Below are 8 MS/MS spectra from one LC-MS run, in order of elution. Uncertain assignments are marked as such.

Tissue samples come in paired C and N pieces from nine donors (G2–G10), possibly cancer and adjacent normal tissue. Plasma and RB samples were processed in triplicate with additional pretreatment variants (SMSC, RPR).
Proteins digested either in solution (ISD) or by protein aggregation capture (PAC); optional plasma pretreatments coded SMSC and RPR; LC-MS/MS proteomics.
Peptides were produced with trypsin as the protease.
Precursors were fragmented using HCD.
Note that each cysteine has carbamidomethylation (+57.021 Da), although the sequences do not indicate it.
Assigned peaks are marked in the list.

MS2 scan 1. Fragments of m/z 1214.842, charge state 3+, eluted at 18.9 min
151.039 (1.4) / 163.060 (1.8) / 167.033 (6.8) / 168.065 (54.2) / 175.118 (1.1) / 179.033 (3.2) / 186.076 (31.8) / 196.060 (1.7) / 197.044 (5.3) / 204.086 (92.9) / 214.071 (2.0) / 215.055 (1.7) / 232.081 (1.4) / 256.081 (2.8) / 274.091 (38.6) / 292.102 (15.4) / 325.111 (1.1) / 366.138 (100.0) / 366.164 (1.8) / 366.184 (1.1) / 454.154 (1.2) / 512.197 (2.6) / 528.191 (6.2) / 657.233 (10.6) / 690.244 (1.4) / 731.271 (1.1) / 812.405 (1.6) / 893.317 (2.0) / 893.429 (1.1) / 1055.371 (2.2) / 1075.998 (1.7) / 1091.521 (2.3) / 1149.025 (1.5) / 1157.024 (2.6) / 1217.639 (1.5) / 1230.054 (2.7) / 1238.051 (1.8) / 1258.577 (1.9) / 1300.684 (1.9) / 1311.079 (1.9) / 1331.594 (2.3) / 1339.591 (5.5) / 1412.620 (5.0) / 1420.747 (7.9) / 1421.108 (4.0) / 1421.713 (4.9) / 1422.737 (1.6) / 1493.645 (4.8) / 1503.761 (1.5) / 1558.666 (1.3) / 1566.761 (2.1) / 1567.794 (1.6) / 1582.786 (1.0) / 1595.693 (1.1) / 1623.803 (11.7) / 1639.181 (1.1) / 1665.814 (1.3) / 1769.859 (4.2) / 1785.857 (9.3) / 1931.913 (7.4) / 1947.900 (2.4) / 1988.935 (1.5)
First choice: none found

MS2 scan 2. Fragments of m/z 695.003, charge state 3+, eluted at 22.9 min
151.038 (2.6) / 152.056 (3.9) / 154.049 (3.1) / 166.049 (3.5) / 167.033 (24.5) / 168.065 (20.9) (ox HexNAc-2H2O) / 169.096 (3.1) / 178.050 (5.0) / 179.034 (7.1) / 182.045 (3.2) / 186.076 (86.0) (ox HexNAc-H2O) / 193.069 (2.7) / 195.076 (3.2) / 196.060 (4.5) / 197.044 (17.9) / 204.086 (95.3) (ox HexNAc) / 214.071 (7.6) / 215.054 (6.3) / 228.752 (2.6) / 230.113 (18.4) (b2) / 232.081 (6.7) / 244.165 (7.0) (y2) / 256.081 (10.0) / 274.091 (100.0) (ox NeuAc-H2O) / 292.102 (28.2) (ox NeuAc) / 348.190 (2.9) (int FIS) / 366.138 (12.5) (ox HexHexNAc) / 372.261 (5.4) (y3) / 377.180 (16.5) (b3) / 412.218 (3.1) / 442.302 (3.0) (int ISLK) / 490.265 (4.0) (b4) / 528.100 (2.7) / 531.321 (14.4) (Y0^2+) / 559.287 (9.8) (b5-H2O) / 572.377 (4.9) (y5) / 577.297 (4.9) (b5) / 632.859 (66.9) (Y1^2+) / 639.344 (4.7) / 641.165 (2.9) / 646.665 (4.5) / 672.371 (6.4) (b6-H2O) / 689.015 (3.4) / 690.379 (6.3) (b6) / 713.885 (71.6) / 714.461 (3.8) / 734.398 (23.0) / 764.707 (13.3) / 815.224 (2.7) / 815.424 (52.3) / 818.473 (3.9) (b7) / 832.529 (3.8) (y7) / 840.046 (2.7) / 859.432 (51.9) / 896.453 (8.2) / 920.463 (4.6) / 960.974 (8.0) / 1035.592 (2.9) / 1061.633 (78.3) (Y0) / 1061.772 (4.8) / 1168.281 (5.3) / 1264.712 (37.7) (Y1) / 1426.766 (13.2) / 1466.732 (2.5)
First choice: TQFISLKPK plus O-linked sugar of composition HexNAc2Hex2NeuAc1 (+1021.360 Da), site not determined
Estimated probability: 90%

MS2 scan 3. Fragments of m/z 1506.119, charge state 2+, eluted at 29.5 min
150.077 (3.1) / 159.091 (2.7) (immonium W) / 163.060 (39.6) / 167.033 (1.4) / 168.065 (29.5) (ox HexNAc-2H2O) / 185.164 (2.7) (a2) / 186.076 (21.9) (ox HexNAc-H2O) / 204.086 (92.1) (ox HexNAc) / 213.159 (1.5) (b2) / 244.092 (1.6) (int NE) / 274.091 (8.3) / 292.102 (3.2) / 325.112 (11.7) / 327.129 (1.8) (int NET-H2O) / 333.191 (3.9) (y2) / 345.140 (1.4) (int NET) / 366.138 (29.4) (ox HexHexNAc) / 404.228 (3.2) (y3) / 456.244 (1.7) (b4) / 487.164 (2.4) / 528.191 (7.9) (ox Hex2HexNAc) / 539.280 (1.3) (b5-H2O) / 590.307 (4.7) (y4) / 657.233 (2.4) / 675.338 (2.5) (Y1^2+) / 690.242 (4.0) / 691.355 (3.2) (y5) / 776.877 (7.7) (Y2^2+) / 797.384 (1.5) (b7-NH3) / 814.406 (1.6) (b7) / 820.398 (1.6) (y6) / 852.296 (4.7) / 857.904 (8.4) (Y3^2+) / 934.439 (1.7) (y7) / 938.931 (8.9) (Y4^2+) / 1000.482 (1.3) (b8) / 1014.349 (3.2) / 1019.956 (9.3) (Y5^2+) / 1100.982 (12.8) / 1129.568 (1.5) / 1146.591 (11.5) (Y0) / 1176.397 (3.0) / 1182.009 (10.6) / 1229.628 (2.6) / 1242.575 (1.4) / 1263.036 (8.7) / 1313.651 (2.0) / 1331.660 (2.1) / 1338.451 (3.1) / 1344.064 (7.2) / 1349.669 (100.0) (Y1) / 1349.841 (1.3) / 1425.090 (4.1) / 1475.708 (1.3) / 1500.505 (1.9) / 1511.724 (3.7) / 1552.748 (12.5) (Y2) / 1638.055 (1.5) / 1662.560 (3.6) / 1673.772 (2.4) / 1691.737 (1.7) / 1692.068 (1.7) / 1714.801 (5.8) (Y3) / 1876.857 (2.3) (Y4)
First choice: VINETWAWK carrying about 1865 Da of N-glycan of unsettled composition
Estimated probability: 90%

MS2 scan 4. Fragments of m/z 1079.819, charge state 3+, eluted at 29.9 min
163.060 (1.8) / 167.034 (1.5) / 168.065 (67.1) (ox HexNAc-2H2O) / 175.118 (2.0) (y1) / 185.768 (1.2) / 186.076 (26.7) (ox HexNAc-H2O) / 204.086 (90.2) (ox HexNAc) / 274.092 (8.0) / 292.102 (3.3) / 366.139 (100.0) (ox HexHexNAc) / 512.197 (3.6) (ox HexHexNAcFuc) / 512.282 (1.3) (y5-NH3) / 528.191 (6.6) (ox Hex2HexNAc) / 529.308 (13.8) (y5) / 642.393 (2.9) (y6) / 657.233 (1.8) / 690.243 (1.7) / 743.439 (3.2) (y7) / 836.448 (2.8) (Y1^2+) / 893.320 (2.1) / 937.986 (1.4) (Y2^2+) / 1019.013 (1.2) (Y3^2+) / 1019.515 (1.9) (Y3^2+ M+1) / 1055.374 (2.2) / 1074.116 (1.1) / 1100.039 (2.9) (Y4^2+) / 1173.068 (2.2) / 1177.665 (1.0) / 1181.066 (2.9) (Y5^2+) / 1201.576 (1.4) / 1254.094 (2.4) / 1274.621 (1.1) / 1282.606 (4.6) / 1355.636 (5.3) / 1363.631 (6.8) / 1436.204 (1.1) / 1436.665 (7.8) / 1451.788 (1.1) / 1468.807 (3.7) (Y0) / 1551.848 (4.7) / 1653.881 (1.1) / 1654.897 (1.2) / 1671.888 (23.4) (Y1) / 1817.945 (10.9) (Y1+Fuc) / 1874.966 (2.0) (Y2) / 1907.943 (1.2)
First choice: VEAAQNLTLPGSLR plus an N-glycan near 1769 Da; its composition is open
Estimated probability: 90%

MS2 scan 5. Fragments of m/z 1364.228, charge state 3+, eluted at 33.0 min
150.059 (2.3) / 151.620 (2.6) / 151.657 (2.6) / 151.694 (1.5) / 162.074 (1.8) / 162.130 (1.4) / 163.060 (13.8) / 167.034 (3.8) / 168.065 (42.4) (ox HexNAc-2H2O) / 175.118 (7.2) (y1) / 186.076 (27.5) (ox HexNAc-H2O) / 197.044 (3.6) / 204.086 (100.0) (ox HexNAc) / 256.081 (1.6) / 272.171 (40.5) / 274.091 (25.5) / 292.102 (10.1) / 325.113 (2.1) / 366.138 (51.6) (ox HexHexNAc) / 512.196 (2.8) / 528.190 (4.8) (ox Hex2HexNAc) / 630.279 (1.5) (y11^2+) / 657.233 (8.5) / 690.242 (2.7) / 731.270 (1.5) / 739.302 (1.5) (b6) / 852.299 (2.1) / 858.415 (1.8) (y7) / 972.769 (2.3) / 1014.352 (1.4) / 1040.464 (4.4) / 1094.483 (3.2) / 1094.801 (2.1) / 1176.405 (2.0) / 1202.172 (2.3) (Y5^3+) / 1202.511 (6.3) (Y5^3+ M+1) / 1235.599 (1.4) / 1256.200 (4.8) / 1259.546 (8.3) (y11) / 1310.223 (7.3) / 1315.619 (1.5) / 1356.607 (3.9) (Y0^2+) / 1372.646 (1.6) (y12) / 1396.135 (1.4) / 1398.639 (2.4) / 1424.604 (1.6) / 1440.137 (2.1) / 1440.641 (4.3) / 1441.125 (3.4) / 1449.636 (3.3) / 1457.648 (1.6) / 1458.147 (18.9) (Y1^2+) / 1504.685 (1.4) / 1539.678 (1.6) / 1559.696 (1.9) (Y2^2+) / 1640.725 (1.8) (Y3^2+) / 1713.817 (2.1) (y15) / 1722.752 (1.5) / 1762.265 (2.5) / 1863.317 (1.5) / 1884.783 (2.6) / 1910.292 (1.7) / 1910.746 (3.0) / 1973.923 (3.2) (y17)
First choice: NETQHEPYPLMLPGCSPSCPLER, glycosylated (about 1378 Da of glycan, composition uncertain)
Estimated probability: 90%

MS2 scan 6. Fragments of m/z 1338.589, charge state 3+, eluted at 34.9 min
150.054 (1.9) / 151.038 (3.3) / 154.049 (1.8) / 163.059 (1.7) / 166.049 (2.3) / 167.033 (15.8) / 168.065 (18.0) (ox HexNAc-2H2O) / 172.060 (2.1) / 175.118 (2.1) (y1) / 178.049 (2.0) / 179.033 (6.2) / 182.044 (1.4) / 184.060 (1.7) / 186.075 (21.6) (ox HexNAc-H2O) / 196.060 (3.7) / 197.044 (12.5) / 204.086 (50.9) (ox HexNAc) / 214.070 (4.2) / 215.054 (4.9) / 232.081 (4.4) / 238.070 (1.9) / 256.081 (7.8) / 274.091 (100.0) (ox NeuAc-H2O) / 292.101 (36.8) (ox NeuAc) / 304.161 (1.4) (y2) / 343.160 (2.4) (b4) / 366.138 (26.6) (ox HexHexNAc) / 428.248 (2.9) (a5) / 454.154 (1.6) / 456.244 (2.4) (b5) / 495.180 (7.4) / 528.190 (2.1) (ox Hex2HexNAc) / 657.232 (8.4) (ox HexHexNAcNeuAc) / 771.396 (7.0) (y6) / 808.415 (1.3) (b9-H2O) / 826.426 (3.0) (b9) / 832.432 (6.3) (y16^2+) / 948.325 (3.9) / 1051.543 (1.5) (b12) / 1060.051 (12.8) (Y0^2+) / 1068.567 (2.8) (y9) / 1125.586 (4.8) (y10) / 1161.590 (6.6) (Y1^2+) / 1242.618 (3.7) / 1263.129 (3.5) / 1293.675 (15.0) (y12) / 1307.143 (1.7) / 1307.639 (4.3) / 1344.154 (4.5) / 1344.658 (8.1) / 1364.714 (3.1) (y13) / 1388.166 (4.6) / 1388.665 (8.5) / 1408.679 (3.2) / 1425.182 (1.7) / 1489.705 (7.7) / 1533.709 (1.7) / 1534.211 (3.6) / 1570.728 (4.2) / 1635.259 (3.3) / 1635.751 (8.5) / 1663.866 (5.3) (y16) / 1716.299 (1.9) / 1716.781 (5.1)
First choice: GLDGLPTTAPAGPSLPIQEER, carrying O-linked sugar of composition HexNAc2Hex2NeuAc4 (+1894.646 Da) at an undetermined site
Estimated probability: 90%

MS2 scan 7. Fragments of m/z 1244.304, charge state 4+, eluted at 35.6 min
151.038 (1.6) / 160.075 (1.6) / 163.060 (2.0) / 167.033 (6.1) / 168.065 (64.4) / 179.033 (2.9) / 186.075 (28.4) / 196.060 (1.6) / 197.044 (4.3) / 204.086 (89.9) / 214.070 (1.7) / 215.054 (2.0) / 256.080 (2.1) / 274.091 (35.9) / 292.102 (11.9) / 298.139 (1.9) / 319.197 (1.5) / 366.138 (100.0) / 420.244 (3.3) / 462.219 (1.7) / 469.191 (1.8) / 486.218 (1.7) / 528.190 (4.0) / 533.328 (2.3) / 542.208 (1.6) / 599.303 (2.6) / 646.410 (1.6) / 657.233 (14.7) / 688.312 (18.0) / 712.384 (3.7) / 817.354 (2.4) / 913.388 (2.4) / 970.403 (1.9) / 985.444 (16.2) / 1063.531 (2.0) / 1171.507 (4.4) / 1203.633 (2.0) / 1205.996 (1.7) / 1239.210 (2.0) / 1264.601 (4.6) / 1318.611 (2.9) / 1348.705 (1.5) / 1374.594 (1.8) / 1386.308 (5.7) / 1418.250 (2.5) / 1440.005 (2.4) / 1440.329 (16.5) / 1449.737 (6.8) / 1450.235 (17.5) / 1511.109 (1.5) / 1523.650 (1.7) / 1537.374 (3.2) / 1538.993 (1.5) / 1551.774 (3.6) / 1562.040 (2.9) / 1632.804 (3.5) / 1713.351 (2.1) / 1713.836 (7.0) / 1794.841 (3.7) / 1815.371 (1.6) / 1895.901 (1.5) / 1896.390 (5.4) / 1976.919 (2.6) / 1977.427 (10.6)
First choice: no confident match

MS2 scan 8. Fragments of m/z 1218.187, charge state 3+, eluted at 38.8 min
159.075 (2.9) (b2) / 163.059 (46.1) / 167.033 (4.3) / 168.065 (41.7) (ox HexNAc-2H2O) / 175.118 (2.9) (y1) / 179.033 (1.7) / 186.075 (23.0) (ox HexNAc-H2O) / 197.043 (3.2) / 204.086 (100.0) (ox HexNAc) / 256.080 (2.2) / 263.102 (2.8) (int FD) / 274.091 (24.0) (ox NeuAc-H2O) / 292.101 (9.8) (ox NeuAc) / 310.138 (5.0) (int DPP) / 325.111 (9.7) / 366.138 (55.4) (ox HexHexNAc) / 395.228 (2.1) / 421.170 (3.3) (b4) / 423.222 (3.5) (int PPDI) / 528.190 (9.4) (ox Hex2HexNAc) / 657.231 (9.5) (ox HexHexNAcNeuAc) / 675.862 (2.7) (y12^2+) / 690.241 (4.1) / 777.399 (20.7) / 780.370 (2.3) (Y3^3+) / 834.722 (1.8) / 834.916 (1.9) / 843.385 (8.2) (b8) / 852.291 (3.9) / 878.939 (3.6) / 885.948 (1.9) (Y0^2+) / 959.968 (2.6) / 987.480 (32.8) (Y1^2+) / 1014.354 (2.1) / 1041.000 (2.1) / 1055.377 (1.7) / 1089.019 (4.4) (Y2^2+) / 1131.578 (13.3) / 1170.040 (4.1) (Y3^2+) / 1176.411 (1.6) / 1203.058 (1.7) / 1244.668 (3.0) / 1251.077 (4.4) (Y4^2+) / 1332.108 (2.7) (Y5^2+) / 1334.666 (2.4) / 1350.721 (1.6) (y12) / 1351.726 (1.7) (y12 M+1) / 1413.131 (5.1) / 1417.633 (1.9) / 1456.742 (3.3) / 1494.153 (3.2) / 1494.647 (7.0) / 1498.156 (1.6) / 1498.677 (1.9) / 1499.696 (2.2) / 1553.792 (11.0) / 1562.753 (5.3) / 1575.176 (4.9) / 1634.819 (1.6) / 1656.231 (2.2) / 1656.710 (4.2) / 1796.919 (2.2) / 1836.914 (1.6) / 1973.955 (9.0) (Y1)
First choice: SAFDPPDIPVCLLGNR plus an N-glycan near 1882 Da; its composition is open
Estimated probability: 90%